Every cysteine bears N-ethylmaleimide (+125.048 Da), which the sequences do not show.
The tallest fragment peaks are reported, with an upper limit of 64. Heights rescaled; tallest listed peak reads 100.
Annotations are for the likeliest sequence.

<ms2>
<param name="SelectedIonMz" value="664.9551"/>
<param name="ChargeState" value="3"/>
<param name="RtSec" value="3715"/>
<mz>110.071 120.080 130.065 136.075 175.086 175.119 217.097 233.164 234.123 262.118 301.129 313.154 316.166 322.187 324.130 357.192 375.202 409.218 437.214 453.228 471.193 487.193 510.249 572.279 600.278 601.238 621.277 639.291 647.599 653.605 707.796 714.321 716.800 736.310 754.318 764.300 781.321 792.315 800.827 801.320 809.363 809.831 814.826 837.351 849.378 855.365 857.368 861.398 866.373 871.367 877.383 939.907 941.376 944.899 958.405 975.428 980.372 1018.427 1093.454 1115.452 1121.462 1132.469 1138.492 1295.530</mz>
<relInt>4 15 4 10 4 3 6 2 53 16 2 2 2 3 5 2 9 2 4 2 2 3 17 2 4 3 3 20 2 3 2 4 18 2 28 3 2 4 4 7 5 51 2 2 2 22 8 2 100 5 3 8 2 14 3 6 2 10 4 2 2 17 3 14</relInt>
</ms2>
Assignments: y1 at 175.12, y2 at 322.19, y3 at 453.23, y4 at 510.25, y5 at 639.29, y6 at 754.32, y7 at 855.37, y8 at 1018.43, y9 at 1132.47, y10 at 1295.53, y11^2+ at 716.80, y12^2+ at 781.32, y13^2+ at 809.83, y14^2+ at 866.37, y15^2+ at 939.91, b2 at 262.12, b3 at 375.20, b8 at 975.43, b9 at 1138.49, y5-H2O at 621.28, y6-H2O at 736.31, y7-H2O at 837.35, y9-NH3 at 1115.45, y11-H2O^2+ at 707.80, y13-H2O^2+ at 800.83, y13-NH3^2+ at 801.32, y14-H2O^2+ at 857.37, b3-H2O at 357.19, b8-NH3 at 958.41, b9-NH3 at 1121.46, a2 at 234.12, int HY at 301.13, int GEH at 324.13, int LGEH at 437.21, int GEHY at 487.19, H immonium at 110.07, F immonium at 120.08, Y immonium at 136.08
Candidates:
#1 NFLGEHYNYTDEGMFR, confident, 99%
PTMs: none; Molecular formula: C89H121N23O28S; Calculated monoisotopic mass: 1991.8472 Da; Mass error: -1.9 ppm; Intensity explained: 85%; Cleavages seen: 15 of 15; Protein: BY PROTMAP: gi|472580437|gb|EMS18237.1| delta-12 fatty acid desaturase [Rhodosporidium toruloides NP11] gi|647395144|emb|CDR36347.1| RHTO0S02e00760g1_1 [Rhodosporidium toruloides] (FGENESH: predicted gene_1.422, A0A0K3CBP2); Location: 390-405; Measured neutral mass: 1991.843 Da; Order not fixed by the main ion series: none

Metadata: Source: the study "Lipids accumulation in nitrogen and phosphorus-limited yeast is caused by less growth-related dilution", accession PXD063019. The study's record names Yarrowia lipolytica and Rhodotorula toruloides. Sample conditions: strain: IFO0880; material: cells; method: label-free data-dependent acquisition, Orbitrap Fusion Lumos. The peptides come from proteins digested with trypsin. Ions fragmented via HCD.